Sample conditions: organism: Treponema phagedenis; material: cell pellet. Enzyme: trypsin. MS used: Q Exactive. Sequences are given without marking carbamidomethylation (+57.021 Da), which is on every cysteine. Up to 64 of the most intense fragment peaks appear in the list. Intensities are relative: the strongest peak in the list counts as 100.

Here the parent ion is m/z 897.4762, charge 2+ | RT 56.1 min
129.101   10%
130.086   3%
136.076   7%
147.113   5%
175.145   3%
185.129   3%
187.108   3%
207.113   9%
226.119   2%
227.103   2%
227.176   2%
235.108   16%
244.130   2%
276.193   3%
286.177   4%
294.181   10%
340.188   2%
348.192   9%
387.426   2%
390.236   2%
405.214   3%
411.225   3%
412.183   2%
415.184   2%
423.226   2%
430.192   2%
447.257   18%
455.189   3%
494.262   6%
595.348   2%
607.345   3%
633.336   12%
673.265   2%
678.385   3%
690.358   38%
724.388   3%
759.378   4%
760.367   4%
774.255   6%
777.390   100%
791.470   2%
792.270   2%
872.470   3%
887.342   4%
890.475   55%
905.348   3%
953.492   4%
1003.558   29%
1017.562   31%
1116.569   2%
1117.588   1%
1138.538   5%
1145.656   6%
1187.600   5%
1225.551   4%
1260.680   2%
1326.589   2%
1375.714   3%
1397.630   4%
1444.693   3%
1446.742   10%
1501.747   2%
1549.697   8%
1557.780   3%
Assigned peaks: 147.113 (y1 +K); 294.181 (y2 +F); 423.226 (y3 +E); 494.262 (y4 +A); 607.345 (y5 +L); 678.385 (y6 +A); 791.470 (y7 +L); 1017.562 (y9 +PE); 1145.656 (y10 +K); 1260.680 (y11 +D); 1375.714 (y12 +D); 1446.742 (y13 +A); 235.108 (b2 +AY); 348.192 (b3 +L); 777.390 (b7); 1116.569 (b10 +PEL); 1187.600 (b11 +A); 130.086 (y1-17); 405.214 (y3-18); 759.378 (b7-18); 207.113 (a2); 185.129 (internal LA); 227.103 (internal PE); 244.130 (internal DK); 340.188 (internal PEL); 411.225 (internal PELA); 415.184 (internal LADD); 430.192 (internal ADDK); 595.348 (internal PELALA); 136.076 (imm. Y)
Interpretation: AYLADDKPELALAEFK
ID confidence: 90%
PTMs: none; Calculated mass: 1792.9247 Da; Precursor mass error: +7.3 ppm; Bond coverage: 13 of 15